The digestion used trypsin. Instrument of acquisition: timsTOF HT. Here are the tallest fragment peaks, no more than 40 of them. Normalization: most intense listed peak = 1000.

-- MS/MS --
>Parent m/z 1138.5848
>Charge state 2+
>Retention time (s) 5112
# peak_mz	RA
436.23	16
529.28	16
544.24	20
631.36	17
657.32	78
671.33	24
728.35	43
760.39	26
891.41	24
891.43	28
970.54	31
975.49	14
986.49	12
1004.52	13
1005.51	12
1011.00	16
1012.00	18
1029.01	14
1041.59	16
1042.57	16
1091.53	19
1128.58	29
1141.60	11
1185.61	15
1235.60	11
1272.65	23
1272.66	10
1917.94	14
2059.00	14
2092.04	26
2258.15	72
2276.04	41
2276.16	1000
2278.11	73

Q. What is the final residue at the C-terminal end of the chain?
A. K, lysine.

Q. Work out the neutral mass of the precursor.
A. The calculation (m/z − 1.00728) × 2 returns 2275.155 Da.

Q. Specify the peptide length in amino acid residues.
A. Its length is 23 residues.

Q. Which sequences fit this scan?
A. ALAASDGAAYLSGSAPLENWIAK
Match confidence: 0.99
Not ruled out: nothing close

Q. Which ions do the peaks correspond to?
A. 631.36 y5, 657.32 b8, 728.35 b9, 760.39 y6, 891.41 b10, 970.54 y8, 975.49 y19^2, 986.49 b11-18, 1004.52 b11, 1011.00 y20^2, 1041.59 y9, 1091.53 b12, 1185.61 y11, 1235.60 b14, 1272.66 y12, 2059.00 b21, 2092.04 y21, 2276.16 prec

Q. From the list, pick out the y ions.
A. y5, y6, y8, y9, y11, y12, y19, y20 and y21.